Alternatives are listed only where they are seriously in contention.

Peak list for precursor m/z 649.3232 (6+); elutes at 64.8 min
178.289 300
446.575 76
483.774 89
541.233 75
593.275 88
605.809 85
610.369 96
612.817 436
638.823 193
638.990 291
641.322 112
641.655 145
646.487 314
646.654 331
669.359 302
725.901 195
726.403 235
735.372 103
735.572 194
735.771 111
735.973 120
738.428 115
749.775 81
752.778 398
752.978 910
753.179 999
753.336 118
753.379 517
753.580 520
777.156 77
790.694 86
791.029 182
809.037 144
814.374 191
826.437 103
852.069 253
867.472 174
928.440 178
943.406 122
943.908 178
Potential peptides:
* MSM[Oxidation]GHEVVGHWFNEEVKENLALLDE[Methyl]VEQAAHALK: very low
* M[Oxidation]SMGHEVVGHWFNEEVKENLALLDE[Methyl]VEQAAHALK: very low
* M[Oxidation]SMGHEVVGHWFNEEVKENLALLD[Methyl]EVEQAAHALK: very low
Too few site-determining ions to place the modification firmly.
Assigned peaks, taking the likeliest candidate:
446.575,y12^3
483.774,y9^2
541.233,b10^2
610.369,y6
612.817,y11^2
646.487,parent-17^6
646.654,parent-17^6 M+1
669.359,y12^2
725.901,y13^2
726.403,y13^2 M+1
738.428,y7
790.694,b20^3
791.029,b20^3 M+1
814.374,b21^3
826.437,y22^3
852.069,b22^3
867.472,y8
943.406,b16^2
943.908,b16^2 M+1

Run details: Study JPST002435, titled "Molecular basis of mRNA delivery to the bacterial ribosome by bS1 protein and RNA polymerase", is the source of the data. Species: Escherichia coli. Peptides were produced with trypsin as the protease. The instrument in this experiment was Orbitrap Fusion Lumos; ions were fragmented by HCD.